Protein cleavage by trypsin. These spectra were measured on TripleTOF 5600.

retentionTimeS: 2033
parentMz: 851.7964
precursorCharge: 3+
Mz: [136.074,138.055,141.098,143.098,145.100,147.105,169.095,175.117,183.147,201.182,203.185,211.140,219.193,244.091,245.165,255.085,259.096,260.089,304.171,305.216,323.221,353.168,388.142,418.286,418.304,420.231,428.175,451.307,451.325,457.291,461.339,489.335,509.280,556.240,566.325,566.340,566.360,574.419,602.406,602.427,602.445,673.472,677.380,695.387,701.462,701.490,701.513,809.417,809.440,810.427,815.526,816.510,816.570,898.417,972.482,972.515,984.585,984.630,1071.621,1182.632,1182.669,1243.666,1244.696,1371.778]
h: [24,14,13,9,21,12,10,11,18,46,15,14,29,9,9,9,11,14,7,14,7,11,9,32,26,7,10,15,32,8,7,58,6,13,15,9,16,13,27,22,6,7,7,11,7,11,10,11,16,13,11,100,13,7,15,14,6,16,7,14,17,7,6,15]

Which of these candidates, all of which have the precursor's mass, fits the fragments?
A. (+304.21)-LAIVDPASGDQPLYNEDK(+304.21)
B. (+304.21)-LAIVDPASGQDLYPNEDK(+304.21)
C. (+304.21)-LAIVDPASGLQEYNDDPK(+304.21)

Choose A, (+304.21)-LAIVDPASGDQPLYNEDK(+304.21). Ion types: b and y; matched: 14 for A, 12 for B and 8 for C.

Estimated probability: 0.99
Fragment matches:
816.510: b(5)
489.335: b(2)
451.325: y(1)
418.304: b(1)
136.074: imm(Y)
602.427: b(3)
809.440: y(4)
972.482: y(5)
1182.632: y(7)
260.089: internal-SGD
574.419: a(3)
556.240: internal-PASGDQ
701.490: b(4)
695.387: y(3)
428.175: internal-PASGD
566.340: y(2)
1243.666: b(10)
1071.621: b(8)
461.339: a(2)
677.380: y(3)-H2O
984.585: b(7)